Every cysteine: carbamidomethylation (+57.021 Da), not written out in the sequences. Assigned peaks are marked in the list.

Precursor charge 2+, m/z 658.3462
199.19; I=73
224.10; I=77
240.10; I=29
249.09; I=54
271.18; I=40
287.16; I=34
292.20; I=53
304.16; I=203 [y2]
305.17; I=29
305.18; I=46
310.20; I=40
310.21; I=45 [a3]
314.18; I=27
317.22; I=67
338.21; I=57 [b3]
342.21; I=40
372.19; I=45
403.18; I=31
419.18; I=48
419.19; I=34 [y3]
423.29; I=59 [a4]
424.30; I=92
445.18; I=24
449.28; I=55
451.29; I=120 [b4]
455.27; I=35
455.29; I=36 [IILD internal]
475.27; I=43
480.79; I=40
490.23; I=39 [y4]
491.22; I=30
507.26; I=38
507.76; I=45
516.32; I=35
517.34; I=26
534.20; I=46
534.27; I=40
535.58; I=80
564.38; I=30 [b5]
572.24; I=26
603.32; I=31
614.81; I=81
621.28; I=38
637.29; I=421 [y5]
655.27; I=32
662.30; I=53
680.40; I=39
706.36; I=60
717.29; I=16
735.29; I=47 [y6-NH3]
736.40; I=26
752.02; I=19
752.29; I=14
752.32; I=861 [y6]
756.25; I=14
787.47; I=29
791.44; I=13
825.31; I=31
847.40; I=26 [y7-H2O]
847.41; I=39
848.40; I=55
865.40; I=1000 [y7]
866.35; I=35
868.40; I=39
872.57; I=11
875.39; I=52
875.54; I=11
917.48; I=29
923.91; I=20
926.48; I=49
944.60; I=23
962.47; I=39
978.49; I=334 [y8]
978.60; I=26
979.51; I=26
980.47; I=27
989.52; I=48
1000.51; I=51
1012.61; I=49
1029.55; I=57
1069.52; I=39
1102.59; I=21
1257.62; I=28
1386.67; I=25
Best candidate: [-17.0265]-QIIILDFADER
Certainty: firm, 99%
Mods: cyclisation to pyroglutamate on the N-terminus
Elemental formula: C60H94N14O19
Mass error: -3.1 ppm
Explained intensity: 55%
Backbone bonds with an ion: 7 of 10
Precursor neutral mass: 1314.678 Da
Order not shown by the fragments: Q1-I3, E10-R11

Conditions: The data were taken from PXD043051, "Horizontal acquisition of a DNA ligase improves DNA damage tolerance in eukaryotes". Species: Adineta vaga. Sample details: material: whole animal soluble protein extract. Digestion enzyme: trypsin. The spectra were recorded on timsTOF Pro.